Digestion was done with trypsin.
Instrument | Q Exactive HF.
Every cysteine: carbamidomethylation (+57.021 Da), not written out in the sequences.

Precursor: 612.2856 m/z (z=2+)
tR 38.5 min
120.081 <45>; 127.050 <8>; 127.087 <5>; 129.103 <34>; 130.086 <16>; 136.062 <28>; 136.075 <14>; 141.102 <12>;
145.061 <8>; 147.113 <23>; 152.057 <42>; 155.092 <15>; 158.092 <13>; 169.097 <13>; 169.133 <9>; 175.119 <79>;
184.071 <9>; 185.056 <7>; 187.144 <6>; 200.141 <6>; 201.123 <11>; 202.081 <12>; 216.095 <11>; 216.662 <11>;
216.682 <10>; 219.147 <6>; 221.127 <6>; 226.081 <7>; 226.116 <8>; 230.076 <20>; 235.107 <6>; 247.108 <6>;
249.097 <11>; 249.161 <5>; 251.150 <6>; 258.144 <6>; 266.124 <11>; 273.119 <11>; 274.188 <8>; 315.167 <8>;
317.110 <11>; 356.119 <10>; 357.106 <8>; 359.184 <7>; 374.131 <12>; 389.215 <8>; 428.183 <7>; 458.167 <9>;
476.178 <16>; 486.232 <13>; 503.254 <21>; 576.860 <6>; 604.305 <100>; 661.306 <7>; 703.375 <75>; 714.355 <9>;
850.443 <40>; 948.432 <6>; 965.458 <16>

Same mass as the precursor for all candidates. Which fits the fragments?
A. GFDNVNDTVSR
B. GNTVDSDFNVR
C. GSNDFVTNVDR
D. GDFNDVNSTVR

Option C: GSNDFVTNVDR. Series b and y, matched ions: 1 for A, 3 for B, 8 for C and 2 for D.

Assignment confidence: 0.99
Peak identities:
imm(F) 120.081
b2-H2O 127.050
b2 145.061
y1-NH3 158.092
y1 175.119
internal SN-H2O 184.071
internal VT 201.123
internal SN 202.081
internal ND 230.076
y2-NH3 273.119
internal VTN 315.167
internal SND 317.110
b4-H2O 356.119
b4-NH3 357.106
b4 374.131
y3 389.215
y4-NH3 486.232
y4 503.254
y5 604.305
y6 703.375
y7 850.443